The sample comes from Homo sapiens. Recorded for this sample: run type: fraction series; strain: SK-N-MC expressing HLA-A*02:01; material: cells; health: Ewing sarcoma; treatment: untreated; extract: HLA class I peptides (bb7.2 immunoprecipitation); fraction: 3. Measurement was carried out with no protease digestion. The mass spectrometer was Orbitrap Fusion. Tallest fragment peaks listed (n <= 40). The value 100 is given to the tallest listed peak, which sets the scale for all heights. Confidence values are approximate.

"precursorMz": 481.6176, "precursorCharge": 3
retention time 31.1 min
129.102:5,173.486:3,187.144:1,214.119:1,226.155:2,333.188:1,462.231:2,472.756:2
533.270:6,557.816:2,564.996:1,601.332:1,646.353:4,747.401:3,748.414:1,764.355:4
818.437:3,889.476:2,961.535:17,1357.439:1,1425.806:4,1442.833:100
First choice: KLSPKAATLAERSA
Certainty: high
PTMs: none | Monoisotopic mass: 1441.8253 Da | Share of listed intensity explained: 75% | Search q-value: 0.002 | Protein's organism: Homo sapiens | Measured neutral mass: 1441.831 Da | Residues whose order the peaks leave open: K1-L2, P4-K5, R12-A14
Marked peaks: {"prec": 1442.833, "y5": 533.270, "y6": 646.353, "y8": 818.437, "y7": 747.401, "y9": 889.476, "y4": 462.231, "y11(2+)": 557.816, "y12(2+)": 601.332, "y3": 333.188}